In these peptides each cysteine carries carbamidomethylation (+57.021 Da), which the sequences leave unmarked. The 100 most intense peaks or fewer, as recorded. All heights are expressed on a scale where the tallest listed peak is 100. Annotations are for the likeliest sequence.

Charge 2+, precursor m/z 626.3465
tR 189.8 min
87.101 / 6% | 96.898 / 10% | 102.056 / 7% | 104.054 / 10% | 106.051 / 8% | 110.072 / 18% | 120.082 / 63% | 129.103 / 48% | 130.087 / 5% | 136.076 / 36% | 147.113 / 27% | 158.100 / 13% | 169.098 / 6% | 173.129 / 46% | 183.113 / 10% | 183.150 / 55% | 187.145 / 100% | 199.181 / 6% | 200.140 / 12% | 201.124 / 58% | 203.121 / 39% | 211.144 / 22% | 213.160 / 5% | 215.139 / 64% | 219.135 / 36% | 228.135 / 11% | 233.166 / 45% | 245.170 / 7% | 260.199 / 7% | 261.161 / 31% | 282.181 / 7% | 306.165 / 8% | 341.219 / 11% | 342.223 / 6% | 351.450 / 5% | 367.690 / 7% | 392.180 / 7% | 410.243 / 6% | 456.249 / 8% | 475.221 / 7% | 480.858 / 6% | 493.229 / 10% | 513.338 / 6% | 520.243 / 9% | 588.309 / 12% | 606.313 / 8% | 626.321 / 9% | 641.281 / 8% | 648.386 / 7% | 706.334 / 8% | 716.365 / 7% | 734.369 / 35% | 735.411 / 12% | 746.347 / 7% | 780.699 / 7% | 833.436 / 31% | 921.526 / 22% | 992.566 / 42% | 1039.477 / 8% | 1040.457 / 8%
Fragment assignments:
187.145 → a2
215.139 → b2
201.124 → y2-H2O
136.076 → immonium Y
219.135 → y2
734.369 → b6
833.436 → b7
588.309 → b5-H2O
341.219 → internal IQV
493.229 → b4
520.243 → internal YDIQ
106.051 → y1
606.313 → b5
306.165 → y3
716.365 → b6-H2O
475.221 → b4-H2O
392.180 → internal LYD
Potential peptides:
  TLYDIQVLSLS, 99%
Matched intensity: 39%; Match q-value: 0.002; Protein: Uricase (Uox, P25688); Location: 237-247; Protein's organism: Mus musculus; Neutral mass: 1250.678 Da; Cleavage: one end was not made by the enzyme; Residues whose order the peaks leave open: T1-L2, Y3-D4

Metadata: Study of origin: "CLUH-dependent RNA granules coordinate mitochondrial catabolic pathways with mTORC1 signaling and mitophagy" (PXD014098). Biological source: Mus musculus. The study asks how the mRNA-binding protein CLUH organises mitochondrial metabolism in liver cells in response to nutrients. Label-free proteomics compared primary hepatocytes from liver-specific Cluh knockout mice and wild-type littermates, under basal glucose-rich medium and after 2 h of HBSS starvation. Conditions of this sample: material: primary hepatocytes; genotype: liver-specific Cluh knockout. Proteins were proteolysed with trypsin. Setup: Q Exactive, HCD.